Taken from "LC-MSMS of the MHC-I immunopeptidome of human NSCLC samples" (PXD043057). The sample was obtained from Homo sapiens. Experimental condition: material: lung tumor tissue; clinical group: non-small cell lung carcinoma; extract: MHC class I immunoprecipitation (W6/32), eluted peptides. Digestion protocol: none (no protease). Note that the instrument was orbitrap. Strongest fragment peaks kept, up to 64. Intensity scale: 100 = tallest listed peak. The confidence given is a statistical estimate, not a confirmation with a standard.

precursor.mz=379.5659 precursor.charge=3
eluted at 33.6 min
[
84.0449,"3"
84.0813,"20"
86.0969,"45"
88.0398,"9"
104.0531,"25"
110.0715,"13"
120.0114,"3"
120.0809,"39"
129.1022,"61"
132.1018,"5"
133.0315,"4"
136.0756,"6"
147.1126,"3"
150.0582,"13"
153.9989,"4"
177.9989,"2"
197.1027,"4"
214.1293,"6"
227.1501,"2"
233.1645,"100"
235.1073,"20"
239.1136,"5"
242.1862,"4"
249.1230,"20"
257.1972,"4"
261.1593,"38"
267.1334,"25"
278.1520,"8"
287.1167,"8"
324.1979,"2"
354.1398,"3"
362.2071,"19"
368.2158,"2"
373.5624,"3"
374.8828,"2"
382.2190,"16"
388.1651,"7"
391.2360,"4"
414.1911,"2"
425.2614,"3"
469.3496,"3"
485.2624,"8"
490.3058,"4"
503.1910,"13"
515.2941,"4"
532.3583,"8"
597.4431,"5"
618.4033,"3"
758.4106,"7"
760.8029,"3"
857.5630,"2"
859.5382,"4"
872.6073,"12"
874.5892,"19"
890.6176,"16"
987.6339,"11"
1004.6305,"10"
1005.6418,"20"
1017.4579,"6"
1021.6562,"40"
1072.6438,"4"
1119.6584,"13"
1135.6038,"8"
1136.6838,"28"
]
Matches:
- DFKKKVIKM	0.99
Mods: none; Precursor error: -2.5 ppm; Bonds covered: 7 of 8; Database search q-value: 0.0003; Protein match: Transcriptional regulator ATRX (ATRX, P46100); Residues: 997-1005; Observed mass: 1135.676 Da
Fragment annotation:
- 86.0969: immonium L/I
- 1021.6562: y8
- 120.0809: immonium F
- 1136.6838: precursor
- 104.0531: immonium M
- 84.0813: immonium K-NH3
- 235.1073: a2
- 874.5892: y7
- 150.0582: y1
- 987.6339: b8
- 1004.6305: y8-NH3
- 88.0398: a1
- 278.1520: y2
- 532.3583: int(FKKK)
- 859.5382: b7
- 391.2360: y3
- 490.3058: y4
- 618.4033: y5
- 469.3496: int(KKVI)
- 373.5624: precursor-H2O 3+
- 324.1979: b5 2+
- 857.5630: y7-NH3